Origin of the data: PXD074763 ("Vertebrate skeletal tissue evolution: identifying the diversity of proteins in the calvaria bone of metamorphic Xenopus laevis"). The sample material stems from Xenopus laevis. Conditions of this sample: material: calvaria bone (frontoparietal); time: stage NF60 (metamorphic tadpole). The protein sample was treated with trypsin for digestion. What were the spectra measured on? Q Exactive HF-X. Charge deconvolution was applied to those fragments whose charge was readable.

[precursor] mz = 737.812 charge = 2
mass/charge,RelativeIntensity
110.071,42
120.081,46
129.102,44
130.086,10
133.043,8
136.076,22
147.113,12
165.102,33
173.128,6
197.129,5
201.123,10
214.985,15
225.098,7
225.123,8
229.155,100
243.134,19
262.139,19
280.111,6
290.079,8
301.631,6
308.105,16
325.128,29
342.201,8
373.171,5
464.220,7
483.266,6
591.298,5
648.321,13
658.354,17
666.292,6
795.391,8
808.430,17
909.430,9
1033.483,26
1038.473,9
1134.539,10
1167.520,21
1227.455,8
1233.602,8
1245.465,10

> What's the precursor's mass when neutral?
Neutral mass: 1473.609 Da; formula: (m/z − 1.00728) × 2.

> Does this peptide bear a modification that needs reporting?
Yes. What should be reported: carbamidomethylation on C2.

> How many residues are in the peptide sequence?
12 residues long.

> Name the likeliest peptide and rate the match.
FC[+57.0215]EENFGSLEDK [99%]

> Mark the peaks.
  120.081 imm F
  129.102 y1-H2O+
  130.086 y1-NH3+
  133.043 imm C(cam)
  147.113 y1+
  262.139 y2+
  280.111 a2+
  308.105 b2+
  373.171 y3-H2O+
  591.298 y5+
  648.321 y6+
  795.391 y7+
  909.430 y8+
  1038.473 y9+
  1167.520 y10+

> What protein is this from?
A disintegrin and metalloproteinase with thrombospondin motifs 5 (adamts5.S, A0A1L8H558), residues 408 to 419 (other genes whose proteins hold it: 1).